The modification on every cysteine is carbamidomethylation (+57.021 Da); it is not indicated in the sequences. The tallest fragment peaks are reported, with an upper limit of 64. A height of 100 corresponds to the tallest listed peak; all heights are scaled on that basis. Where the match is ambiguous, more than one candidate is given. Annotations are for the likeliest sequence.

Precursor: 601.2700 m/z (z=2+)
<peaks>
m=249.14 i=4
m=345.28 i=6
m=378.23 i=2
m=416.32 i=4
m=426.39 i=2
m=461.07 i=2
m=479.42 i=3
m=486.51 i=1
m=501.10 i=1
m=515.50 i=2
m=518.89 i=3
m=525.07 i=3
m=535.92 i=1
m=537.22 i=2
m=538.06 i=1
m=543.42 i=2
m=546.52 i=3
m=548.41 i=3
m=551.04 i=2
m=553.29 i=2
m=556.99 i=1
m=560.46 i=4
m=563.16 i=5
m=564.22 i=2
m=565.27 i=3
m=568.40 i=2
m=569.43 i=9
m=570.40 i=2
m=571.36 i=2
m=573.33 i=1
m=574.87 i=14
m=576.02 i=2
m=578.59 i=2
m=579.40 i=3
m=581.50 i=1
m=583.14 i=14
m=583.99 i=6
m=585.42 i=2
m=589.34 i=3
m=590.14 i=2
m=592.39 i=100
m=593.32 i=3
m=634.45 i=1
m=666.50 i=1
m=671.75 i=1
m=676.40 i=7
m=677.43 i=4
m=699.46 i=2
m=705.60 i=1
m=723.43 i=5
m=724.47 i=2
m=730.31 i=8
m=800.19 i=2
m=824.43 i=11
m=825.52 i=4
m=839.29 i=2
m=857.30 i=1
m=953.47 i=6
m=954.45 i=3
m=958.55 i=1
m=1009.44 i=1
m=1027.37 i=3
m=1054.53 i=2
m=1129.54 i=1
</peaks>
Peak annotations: 592.39 precursor-H2O++; 824.43 y7; 345.28 y3; 953.47 y8; 723.43 y6; 825.52 y7 iso1; 416.32 y4; 249.14 b2; 954.45 y8 iso1; 1027.37 b9; 724.47 y6 iso1; 378.23 b3
Putative IDs:
#1 M(ox)TETCFAGIR: 99%
PTMs: oxidation on M1
Intensity explained: 49%
Cleavages seen: 6 of 9
Neutral mass: 1200.525 Da

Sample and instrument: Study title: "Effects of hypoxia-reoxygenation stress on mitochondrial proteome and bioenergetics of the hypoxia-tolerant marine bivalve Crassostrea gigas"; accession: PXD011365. Sample origin: Magallana gigas. Recorded for this sample: material: gill mitochondria; extract: phosphoprotein-enriched mitochondrial proteins. Digestion enzyme: trypsin. Fragmentation = CID. Low-resolution MS/MS; allow 0.5 m/z on fragment masses.